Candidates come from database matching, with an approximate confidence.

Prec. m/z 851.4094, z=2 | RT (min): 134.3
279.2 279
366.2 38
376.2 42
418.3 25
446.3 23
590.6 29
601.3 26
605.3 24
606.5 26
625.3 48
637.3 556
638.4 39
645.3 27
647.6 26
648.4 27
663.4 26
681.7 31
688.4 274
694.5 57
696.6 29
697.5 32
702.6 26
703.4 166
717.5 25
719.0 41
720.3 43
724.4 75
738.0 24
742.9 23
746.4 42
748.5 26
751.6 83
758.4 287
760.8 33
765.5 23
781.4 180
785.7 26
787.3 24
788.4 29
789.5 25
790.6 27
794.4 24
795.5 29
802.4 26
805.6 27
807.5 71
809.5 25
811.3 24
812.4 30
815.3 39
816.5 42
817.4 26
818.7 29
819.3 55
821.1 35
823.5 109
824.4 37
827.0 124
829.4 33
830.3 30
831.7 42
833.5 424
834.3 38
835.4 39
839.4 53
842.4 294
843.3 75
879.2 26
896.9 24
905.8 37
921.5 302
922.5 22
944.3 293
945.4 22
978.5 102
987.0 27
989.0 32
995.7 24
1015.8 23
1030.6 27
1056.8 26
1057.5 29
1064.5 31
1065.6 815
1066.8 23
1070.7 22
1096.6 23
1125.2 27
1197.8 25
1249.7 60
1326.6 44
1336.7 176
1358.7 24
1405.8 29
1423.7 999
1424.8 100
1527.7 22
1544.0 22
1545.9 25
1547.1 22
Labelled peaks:
y2 +PY	279.2
y3 +S	366.2
y6 +PSS	637.3
y7 +S	724.4
y8 +G	781.4
y9 +Y	944.3
y10 +I	1057.5
b4	645.3
b5 +I	758.4
b6 +Y	921.5
b7 +G	978.5
b8 +S	1065.6
b10 +PS	1249.7
b11 +S	1336.7
b12 +S	1423.7
prec-H2O 2+	842.4
y6 iso1	638.4
b6 iso1	922.5
y9 iso1	945.4
b12 iso1	1424.8
Assignment: [+229.1629]-ASEQIYGSPSSSPY (prob. 0.99)
Modified residues: a TMT 6/10/11-plex tag on the N-terminus
Molecular formula: C72[13C]4H113N16[15N]O27
Mass error: -3.2 ppm
Intensity explained: 57%
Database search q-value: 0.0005

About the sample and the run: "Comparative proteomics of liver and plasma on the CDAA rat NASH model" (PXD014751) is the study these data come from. Species: Rattus norvegicus. Conditions of this sample: strain: Han Wistar (RjHan:WI); time: 12 weeks on diet; diet: CDAA and CSAA animals mixed in one TMT plex. The enzyme used for digestion was trypsin. Instrument used: Orbitrap Fusion Lumos. Fragmentation used: CID. Low-resolution MS/MS; allow 0.5 m/z on fragment masses.